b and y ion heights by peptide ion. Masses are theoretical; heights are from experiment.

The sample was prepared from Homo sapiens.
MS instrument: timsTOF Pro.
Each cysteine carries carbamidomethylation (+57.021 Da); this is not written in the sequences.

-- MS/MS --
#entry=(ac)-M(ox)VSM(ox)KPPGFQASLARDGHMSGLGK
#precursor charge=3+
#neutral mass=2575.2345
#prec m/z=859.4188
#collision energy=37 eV
mz RA label
451.71 785 b8^2
461.27 364 y5
651.28 930 b5
724.85 766 b13^2
729.37 622 y7
764.39 999 y15^2
838.42 974 b15^2
901.42 748 y9
1128.56 226 y11
1130.52 597 b21^2

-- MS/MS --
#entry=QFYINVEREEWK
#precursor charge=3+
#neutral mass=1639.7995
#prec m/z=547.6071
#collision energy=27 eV
mz RA label
333.19 666 y2
438.71 423 y6^2
439.20 158 b3
462.23 486 y3
488.25 347 y7^2
545.27 783 y8^2
552.28 338 b4
591.28 347 y4
601.81 675 y9^2
683.34 999 y10^2
747.38 144 y5
747.85 518 b11^2
756.88 288 y11^2
876.42 396 y6
975.49 414 y7
1089.53 405 y8
1179.58 45 b9
1202.62 153 y9

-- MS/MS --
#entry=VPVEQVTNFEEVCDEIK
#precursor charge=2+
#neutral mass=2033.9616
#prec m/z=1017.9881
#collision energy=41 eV
mz RA label
296.20 999 b3
389.24 277 y3
504.27 458 y4
553.30 574 b5
652.37 554 b6
664.30 239 y5
753.41 632 b7
892.41 354 y7
1014.53 239 b9

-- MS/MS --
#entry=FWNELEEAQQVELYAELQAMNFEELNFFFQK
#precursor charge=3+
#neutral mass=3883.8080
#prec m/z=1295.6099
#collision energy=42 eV
mz RA label
275.17 581 y2
422.24 572 y3
448.20 447 b3
472.26 485 y7^2
569.31 235 y4
577.24 346 b4
690.32 360 b5
716.38 999 y5
819.37 187 b6
830.42 303 y6
943.50 183 y7
948.41 192 b7
1017.99 413 y16^2
1019.45 380 b8
1053.50 183 y17^2
1072.55 543 y8
1135.04 43 y18^2
1147.51 211 b9
1201.59 418 y9
1256.10 255 y20^2
1348.66 110 y10
1374.63 96 b11

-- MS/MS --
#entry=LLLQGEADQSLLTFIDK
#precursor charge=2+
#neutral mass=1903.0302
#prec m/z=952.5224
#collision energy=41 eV
mz RA label
227.18 300 b2
262.14 237 y2
340.26 880 b3
375.22 319 y3
468.32 482 b4
522.29 443 y4
525.34 359 b5
623.34 999 y5
654.38 430 b6
725.42 538 b7
736.42 337 y6
840.45 214 b8
849.51 224 y7
936.54 572 y8
968.50 235 b9
1055.54 166 b10
1064.60 322 y9
1168.62 129 b11
1179.63 190 y10
1250.66 182 y11
1281.70 134 b12
1379.71 340 y12
1382.75 105 b13
1436.73 192 y13
1564.79 24 y14
1677.87 129 y15

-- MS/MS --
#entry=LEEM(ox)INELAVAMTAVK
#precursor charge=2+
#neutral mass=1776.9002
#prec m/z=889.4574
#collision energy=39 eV
mz RA label
243.13 550 b2
372.18 545 b3
519.21 999 b4
549.31 474 y5
620.34 341 y6
632.30 382 b5
719.41 285 y7
790.45 494 y8
903.53 260 y9
1032.58 219 y10
1146.62 219 y11
1259.70 306 y12

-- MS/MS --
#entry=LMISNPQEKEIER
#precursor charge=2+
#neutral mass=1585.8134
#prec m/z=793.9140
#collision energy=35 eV
mz RA label
245.13 520 b2
304.16 768 y2
358.22 999 b3
417.25 520 y3
784.40 515 b7
913.44 447 b8
931.48 373 y7
1041.54 442 b9